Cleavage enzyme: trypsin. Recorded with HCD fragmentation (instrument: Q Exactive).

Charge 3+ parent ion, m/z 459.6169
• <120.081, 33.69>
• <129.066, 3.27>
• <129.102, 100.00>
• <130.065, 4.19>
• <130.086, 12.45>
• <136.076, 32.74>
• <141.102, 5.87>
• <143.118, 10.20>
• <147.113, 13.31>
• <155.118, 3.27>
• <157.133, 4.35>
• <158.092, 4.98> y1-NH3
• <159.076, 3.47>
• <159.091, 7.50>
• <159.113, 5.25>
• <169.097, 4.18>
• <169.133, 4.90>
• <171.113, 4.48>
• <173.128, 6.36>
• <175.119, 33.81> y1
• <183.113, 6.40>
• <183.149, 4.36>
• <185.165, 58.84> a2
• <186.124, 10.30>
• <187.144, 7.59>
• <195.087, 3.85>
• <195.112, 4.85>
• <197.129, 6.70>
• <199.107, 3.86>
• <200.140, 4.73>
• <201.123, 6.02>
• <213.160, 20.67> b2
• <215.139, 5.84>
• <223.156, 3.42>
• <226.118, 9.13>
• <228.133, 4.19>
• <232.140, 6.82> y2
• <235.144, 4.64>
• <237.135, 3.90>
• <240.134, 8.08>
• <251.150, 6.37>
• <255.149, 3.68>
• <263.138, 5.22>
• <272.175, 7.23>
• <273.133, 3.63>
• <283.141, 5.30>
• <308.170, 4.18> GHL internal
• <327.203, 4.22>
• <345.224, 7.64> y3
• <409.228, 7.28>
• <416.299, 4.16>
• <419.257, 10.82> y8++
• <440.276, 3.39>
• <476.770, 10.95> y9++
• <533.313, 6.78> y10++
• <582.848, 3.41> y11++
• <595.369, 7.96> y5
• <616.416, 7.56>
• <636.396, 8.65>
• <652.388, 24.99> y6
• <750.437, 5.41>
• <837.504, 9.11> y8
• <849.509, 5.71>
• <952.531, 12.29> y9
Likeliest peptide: VIVIDGKGHLLGR
Confidence: 99%
Modified residues: none; Calculated monoisotopic mass: 1375.8300 Da; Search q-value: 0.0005; Source protein: 60S ribosomal protein (AA0117_g7204, A0A177DWA3); Protein positions: 7-19; Precursor neutral mass: 1375.829 Da; Order not shown by the fragments: V1-I2, G6-K7, H9-L10